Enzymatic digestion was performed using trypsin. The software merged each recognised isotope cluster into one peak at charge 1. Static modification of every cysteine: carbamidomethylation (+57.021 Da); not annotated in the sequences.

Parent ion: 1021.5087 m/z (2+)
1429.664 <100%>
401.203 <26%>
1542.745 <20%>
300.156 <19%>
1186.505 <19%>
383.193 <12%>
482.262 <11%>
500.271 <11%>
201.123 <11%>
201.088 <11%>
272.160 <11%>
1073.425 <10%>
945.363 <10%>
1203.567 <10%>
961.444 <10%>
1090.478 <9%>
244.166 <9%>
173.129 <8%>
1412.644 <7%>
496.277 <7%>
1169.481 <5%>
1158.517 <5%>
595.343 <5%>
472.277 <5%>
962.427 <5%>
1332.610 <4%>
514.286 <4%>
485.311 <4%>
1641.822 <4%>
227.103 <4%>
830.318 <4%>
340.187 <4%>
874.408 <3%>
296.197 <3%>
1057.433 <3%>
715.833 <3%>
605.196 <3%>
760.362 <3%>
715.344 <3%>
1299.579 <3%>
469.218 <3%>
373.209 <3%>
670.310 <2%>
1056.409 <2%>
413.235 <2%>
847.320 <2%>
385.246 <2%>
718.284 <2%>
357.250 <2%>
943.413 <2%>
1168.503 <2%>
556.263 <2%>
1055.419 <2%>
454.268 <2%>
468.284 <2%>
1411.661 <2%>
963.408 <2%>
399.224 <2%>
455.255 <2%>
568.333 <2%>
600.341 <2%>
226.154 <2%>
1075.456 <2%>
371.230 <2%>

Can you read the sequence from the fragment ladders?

The precursor ion (m/z 1021.5087, charge 2+) has a neutral mass of 2041.003 Da.

y series, C-terminal residue first, counted from water plus a proton (19.018):
y2 244.166: +225.148 = tentatively K + P, order unknown
y3 357.250: +113.084 = L/I
y4 485.311: +128.061 = Q
y5 600.341: +115.030 = D
y6 760.362: +160.021 = C(+57.02)
y7 874.408: +114.046 = N
y8 961.444: +87.036 = S
y9 1090.478: +129.034 = E
y10 1203.567: +113.089 = L/I
y11 1332.610: +129.043 = E
y12 1429.664: +97.054 = P
y13 1542.745: +113.081 = L/I
y14 1641.822: +99.077 = V
From the last y ion to the whole peptide (MH+): 400.19 = unidentified residues

b series read N-terminus first; origin at a proton (1.007):
b2 201.123: +200.116 = tentatively L/I + S, or T + V, order unknown
b3 272.160: +71.037 = A
b4 401.203: +129.043 = E
b5 500.271: +99.068 = V

Partial sequence: [200.116]AEVLPELESNCDQL[225.148]. Leu and Ile weigh the same, so both are written L.

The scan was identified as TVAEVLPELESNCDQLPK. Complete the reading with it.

Gap 200.116 -> TV (200.116)
Gap 225.148 -> PK (225.148)
The whole peptide comes to 2041.004 Da, against 2041.003 measured.

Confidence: confident, 99%
Assignments: 244.166: y2 +PK, 357.250: y3 +L, 485.311: y4 +Q, 600.341: y5 +D, 760.362: y6 +C, 874.408: y7 +N, 961.444: y8 +S, 1090.478: y9 +E, 1203.567: y10 +L, 1332.610: y11 +E, 1429.664: y12 +P, 715.344: y12^2, 1542.745: y13 +L, 1641.822: y14 +V, 201.123: b2 +TV, 272.160: b3 +A, 401.203: b4 +E, 500.271: b5 +V, 226.154: y2-18, 468.284: y4-17, 1411.661: y12-18, 1412.644: y12-17, 383.193: b4-18, 482.262: b5-18, 595.343: b6-18, 173.129: a2, 373.209: a4, 472.277: a5, 201.088: int(AE), 227.103: int(PE), 300.156: int(VAE), 340.187: int(LPE), 399.224: int(VAEV), 556.263: int(PELES)